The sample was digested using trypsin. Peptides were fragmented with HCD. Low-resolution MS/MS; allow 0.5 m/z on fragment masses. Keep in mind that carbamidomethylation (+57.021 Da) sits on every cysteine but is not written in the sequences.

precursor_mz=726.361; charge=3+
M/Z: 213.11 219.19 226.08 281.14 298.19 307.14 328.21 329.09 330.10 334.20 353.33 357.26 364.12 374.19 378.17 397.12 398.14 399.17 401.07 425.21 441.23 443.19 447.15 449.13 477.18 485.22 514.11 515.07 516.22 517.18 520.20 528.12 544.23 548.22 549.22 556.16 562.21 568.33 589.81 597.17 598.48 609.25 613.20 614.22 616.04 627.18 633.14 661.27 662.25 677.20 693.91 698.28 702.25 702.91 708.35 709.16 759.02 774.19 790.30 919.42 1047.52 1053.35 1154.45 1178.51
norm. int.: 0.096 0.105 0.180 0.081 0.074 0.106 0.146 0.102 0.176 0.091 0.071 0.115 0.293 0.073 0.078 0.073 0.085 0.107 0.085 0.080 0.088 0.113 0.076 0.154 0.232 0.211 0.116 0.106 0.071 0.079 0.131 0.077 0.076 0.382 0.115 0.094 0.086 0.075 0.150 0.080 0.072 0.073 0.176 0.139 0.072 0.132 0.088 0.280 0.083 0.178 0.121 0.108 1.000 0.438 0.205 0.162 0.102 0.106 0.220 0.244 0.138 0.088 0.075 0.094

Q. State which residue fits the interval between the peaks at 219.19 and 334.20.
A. The distance between the peaks is 115.01, which fits the residue mass of aspartate (D), 115.03.

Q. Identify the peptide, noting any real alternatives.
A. AFDDVLIPGAMQELEALGCK (0.99)

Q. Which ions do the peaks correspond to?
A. {"702.25": "y13^2", "548.22": "y5 or b5", "364.12": "y3", "661.27": "b6", "919.42": "y8", "477.18": "y4", "790.30": "y7", "677.20": "y6", "449.13": "b4", "589.81": "y10^2", "1047.52": "y9", "520.20": "a5", "307.14": "y2", "219.19": "b2", "759.02": "y14^2", "1178.51": "y10", "334.20": "b3", "1053.35": "y19^2", "662.25": "b6+i"}

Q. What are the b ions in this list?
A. b2, b3, b4 and b6.

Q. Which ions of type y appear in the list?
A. y2, y3, y4, y6, y7, y8, y9, y10, y13, y14 and y19.

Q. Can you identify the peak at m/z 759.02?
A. The m/z 759.02 peak is y14^2, meaning the last 14 residues (IPGAMQELEALGCK), charge 2+.